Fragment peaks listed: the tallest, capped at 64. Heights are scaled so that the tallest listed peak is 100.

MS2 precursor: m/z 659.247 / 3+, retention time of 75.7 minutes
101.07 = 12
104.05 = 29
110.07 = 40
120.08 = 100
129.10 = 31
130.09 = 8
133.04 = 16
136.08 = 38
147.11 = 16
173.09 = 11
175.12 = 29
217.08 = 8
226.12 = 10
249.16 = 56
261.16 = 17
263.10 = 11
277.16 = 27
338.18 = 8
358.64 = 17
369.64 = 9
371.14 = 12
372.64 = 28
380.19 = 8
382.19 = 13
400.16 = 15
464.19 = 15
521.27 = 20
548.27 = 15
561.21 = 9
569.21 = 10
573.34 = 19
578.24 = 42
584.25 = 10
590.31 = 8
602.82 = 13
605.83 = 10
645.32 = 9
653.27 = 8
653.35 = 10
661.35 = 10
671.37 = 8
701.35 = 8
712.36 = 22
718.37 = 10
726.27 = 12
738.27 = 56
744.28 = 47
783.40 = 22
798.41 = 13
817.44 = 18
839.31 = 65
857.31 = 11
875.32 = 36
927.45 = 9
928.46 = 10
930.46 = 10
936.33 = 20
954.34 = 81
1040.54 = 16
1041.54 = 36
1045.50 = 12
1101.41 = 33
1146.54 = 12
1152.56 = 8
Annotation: 175.12 [y1 +R]; 464.19 [y3 +C[+57.0215]E]; 578.24 [y4 +N]; 738.27 [y5 +C[+57.0215]]; 369.64 [y5^2]; 839.31 [y6 +T]; 954.34 [y7 +D]; 1101.41 [y8 +F]; 382.19 [b3 +PFH]; 584.25 [b5 +SN[+0.9840]]; 744.28 [b6 +C[+57.0215]]; 372.64 [b6^2]; 875.32 [b7 +M]; 569.21 [b9^2 +FD]; 561.21 [y4-NH3]; 936.33 [y7-H2O]; 726.27 [b6-H2O]; 857.31 [b7-H2O]; 217.08 [internal DT]; 263.10 [internal FD]; 104.05 [Imm-M]; 110.07 [Imm-H]; 120.08 [Imm-F]; 133.04 [Imm-C(cam)]
Possible sequences:
1. PFHSN[+0.9840]C[+57.0215]MFDTC[+57.0215]NC[+57.0215]ER: confident
PTMs: deamidation on N5, carbamidomethylation on C6, carbamidomethylation on C11 and carbamidomethylation on C13 | Elemental formula: C79H114N24O28S4 | Intensity explained: 54% | Cleavages seen: 10 of 14 | From protein: Mucin-5B (MUC5B, Q9HC84) | Protein positions: 643-657 | Taxon: Homo sapiens | Observed mass: 1974.719 Da | Residues whose order the peaks leave open: P1-H3, S4-N5, C13-E14

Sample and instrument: Sample organism: Homo sapiens. Sample conditions: material: stimulated saliva; extract: LysC and trypsin digest; method: nano-LC C18 reversed phase, Q Exactive HF, top12 DDA HCD. Protein cleavage by trypsin. Fragmentation was carried out by HCD.